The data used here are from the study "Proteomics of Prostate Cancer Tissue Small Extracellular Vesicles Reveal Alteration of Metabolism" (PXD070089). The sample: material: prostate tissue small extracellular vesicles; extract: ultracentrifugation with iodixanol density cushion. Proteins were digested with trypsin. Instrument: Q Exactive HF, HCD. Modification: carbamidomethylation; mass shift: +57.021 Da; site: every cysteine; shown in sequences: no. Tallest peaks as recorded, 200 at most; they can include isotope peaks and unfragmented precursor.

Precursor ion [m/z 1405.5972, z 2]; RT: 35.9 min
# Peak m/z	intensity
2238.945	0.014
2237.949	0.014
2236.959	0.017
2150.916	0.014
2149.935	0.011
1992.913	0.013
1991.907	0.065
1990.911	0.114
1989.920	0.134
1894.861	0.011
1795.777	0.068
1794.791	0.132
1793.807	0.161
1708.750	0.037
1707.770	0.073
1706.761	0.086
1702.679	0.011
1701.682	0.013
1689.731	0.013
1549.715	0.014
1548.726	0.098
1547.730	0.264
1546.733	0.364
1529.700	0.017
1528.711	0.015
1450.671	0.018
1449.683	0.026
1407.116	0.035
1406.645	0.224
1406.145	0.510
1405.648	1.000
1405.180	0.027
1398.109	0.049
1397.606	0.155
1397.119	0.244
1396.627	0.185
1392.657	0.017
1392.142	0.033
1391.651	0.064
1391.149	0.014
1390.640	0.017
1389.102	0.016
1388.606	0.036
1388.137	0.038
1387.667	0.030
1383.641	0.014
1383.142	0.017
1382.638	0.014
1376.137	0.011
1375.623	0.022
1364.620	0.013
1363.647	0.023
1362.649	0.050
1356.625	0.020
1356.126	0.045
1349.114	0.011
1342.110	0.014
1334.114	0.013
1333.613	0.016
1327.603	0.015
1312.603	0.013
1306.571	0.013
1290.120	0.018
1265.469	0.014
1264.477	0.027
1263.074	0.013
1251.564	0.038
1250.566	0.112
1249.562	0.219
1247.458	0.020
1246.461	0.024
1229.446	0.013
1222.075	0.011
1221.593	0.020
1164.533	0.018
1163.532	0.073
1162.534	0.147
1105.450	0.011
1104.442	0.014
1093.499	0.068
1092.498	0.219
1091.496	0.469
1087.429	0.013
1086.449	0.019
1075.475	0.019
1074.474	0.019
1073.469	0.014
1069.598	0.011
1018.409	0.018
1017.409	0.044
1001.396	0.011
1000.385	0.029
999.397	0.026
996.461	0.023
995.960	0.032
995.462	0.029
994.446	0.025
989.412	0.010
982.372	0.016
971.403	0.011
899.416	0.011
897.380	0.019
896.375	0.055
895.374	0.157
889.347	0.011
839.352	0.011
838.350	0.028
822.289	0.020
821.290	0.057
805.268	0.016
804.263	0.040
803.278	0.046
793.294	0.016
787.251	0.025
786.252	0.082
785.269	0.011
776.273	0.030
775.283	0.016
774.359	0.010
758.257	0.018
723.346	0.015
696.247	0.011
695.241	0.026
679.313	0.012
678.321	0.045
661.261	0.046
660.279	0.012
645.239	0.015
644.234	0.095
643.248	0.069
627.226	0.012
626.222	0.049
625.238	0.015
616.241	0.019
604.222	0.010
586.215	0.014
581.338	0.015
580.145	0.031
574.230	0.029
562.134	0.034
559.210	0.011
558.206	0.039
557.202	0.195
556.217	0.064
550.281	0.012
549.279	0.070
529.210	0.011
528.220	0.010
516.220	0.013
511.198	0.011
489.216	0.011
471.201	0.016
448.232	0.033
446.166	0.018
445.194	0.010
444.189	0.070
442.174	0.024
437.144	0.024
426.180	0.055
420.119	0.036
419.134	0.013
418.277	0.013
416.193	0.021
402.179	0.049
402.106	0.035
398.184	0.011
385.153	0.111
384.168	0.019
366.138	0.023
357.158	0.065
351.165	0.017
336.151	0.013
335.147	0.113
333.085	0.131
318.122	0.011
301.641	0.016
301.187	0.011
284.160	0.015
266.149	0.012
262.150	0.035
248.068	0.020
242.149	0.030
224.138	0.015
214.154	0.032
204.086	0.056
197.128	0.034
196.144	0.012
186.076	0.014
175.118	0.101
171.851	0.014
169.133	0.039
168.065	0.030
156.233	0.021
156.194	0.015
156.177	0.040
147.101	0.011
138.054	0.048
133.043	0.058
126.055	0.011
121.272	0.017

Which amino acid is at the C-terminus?
It is arginine (R).

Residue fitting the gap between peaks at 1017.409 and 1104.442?
The match is serine (S): gap 87.033, residue mass 87.032.

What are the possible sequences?
1. QLCGDSCPVSCPSLSAPVGCETICR (high, 90%)

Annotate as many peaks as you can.
175.118 is y1, 335.147 is y2, 448.232 is y3, 549.279 is y4, 678.321 is y5, 838.350 is y6, 895.374 is y7, 994.446 is y8, 1091.496 is y9, 1162.534 is y10, 1249.562 is y11, 1362.649 is y12, 1449.683 is y13, 1546.733 is y14, 1706.761 is y15, 1793.807 is y16, 1989.920 is y18, 995.462 is y18++, 2149.935 is y19, 1075.475 is y19++, 2236.959 is y20, 242.149 is b2, 402.179 is b3, 574.230 is b5, 661.261 is b6, 821.290 is b7, 1017.409 is b9, 1104.442 is b10, 1264.477 is b11, 318.122 is y2-NH3, 1074.474 is y9-NH3, 1528.711 is y14-H2O, 1529.700 is y14-NH3, 1689.731 is y15-NH3, 224.138 is b2-H2O, 384.168 is b3-H2O, 385.153 is b3-NH3, 442.174 is b4-NH3, 556.217 is b5-H2O, 557.202 is b5-NH3, 643.248 is b6-H2O, 644.234 is b6-NH3, 803.278 is b7-H2O, 804.263 is b7-NH3, 999.397 is b9-H2O, 1000.385 is b9-NH3, 1087.429 is b10-NH3, 1246.461 is b11-H2O, 1701.682 is b16-H2O, 214.154 is a2, 793.294 is a7, 989.412 is a9, 169.133 is int PV-CO, 197.128 is int PV, 248.068 is int SC, 266.149 is int PVS-H2O, 284.160 is int PVS, 333.085 is int CGD, 357.158 is int CPV, 420.119 is int CGDS, 444.189 is int SCPV, 446.166 is int LCGD, 133.043 is imm. C(cam), 336.151 is y2 M+1, 445.194 is int SCPV M+1, 550.281 is y4 M+1, 558.206 is b5-NH3 M+1, 559.210 is b5-NH3 M+2, 645.239 is b6-NH3 M+1, 805.268 is b7-NH3 M+1, 822.289 is b7 M+1, 839.352 is y6 M+1, 896.375 is y7 M+1, 897.380 is y7 M+2, 995.960 is y18++ M+1, 996.461 is y18++ M+2, 1001.396 is b9-NH3 M+1, 1018.409 is b9 M+1, 1092.498 is y9 M+1, 1093.499 is y9 M+2, 1105.450 is b10 M+1, 1163.532 is y10 M+1, 1164.533 is y10 M+2, 1247.458 is b11-H2O M+1, 1250.566 is y11 M+1, 1251.564 is y11 M+2, 1363.647 is y12 M+1, 1547.730 is y14 M+1, 1548.726 is y14 M+2, 1702.679 is b16-H2O M+1, 1707.770 is y15 M+1, 1990.911 is y18 M+1, 1991.907 is y18 M+2, 1992.913 is y18 M+3, 2237.949 is y20 M+1, 2238.945 is y20 M+2

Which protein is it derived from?
Mucin-2 (Fcgbp, E9Q9C6), residues 1924 to 1948 (not unique: other genes encoding it, 1).

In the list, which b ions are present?
b2, b3, b5, b6, b7, b9, b10 and b11.

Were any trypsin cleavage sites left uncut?
None present.